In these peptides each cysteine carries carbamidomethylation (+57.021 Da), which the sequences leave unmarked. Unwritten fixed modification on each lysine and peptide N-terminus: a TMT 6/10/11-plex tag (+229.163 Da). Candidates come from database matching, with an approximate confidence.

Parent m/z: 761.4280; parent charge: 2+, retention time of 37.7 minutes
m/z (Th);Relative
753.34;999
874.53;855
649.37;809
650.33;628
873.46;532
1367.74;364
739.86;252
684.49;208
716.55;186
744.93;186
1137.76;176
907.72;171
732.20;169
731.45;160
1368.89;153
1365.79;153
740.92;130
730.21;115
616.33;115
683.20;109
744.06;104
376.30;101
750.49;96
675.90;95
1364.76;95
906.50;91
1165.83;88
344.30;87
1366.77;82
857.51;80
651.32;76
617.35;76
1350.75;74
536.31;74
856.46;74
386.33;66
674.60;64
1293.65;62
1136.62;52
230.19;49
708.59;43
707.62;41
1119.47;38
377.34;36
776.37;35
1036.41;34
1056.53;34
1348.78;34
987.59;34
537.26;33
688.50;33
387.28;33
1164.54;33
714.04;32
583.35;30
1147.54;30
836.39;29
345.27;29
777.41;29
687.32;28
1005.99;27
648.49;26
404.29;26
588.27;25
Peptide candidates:
  RTEAADLCK, probability 98%
Mods: only the fixed ones
Chemical formula: C58[13C]8H114N16[15N]2O20S
Monoisotopic mass: 1520.8387 Da
Explained intensity: 36%
Protein: CD44 antigen (CD44, P16070)
Protein positions: 46-54
Species: Homo sapiens
Peptide ends: one end was not made by the enzyme
Ions assigned: 376.30: y1, 536.31: y2, 649.37: y3, 906.50: y6, 1136.62: y8, 386.33: b1, 616.33: b3, 687.32: b4, 344.30: b4 2+, 873.46: b6, 1119.47: y8-NH3, 856.46: b6-NH3, 588.27: a3, 753.34: prec-NH3 2+, 377.34: y1 13C, 537.26: y2 13C

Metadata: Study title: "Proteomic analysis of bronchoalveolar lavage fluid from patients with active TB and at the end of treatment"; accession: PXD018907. Organism(s): Homo sapiens. Sample details: material: bronchoalveolar lavage fluid supernatant; mixed groups: active TB pretreatment and end of treatment in one TMT set; extract: albumin and IgG depleted, C18 StageTip fractionated peptides; fraction: fraction 3. The proteins underwent trypsin digestion. For these measurements the instrument was Orbitrap Fusion Lumos and fragmentation was done by CID. The fragment scans are low resolution (about ±0.5 m/z).